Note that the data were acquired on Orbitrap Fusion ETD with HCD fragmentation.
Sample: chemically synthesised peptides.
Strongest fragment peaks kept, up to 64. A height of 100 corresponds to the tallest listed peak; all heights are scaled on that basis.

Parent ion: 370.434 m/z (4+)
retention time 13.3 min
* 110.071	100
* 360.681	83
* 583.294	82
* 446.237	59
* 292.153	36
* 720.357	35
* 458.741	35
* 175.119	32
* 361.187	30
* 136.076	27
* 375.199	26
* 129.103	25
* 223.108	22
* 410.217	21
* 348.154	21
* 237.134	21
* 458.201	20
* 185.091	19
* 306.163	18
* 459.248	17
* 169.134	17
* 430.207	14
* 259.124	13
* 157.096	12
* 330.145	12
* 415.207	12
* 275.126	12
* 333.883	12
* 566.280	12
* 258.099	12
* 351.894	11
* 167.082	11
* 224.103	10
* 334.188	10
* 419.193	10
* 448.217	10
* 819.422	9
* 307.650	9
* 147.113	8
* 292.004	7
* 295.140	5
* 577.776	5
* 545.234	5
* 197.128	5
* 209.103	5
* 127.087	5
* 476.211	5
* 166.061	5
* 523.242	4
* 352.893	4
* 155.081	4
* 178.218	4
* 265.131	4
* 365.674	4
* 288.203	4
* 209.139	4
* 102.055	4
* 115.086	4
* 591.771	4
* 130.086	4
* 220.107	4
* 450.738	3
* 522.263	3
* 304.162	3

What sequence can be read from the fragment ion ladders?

Charge 4+ and m/z 370.434 put the neutral mass of the precursor at 1477.707 Da.

Stepping through the y ions from the C-terminus, beginning from water plus a proton (19.018):
y1 175.119: +156.101 = R
y2 304.162: +129.043 = E
y3 375.199: +71.037 = A
y4 446.237: +71.038 = A
y5 583.294: +137.057 = H
y6 720.357: +137.063 = H
y7 819.422: +99.065 = V
Beyond the last y ion, up to the whole peptide (MH+): 659.29 = an unresolved gap

For the b series, read from the N-terminus and start from a proton (1.007):
b2 185.091: +184.084 = a gap that fits P + S (order open)
b3 348.154: +163.063 = Y
b4 419.193: +71.039 = A
b5 476.211: +57.018 = G

From b 476.211, y 819.422 and the neutral mass: 184.09 = a gap that fits P + S (order open)

That gives <gap 184.084>YAG<gap 184.09>VHHAAER; these steps do not settle the rest.

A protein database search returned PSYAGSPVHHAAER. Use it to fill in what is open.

184.084 Da is PS, whose residues add up to 184.085.
184.09 Da is SP, whose residues add up to 184.085.
Whole peptide: calculated 1477.706 Da, measured 1477.707.

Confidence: 99%
Ions assigned: 110.071 (immonium H) | 360.681 (y6++) | 583.294 (y5) | 446.237 (y4) | 292.153 (y5++) | 720.357 (y6) | 458.741 (y8++) | 175.119 (y1) | 361.187 (y6++ isotope) | 136.076 (immonium Y) | 375.199 (y3) | 410.217 (y7++) | 348.154 (b3) | 237.134 (int VH) | 458.201 (b5-H2O) | 185.091 (b2) | 306.163 (y8+++) | 459.248 (y8++ isotope) | 169.134 (int PV-CO) | 157.096 (a2) | 330.145 (b3-H2O) | 275.126 (int HH) | 566.280 (y11++) | 167.082 (b2-H2O) | 334.188 (int PVH) | 419.193 (b4) | 448.217 (a5) | 819.422 (y7) | 545.234 (b6-H2O) | 197.128 (int PV) | 209.103 (int HA) | 476.211 (b5) | 209.139 (int VH-CO) | 102.055 (immonium E) | 304.162 (y2)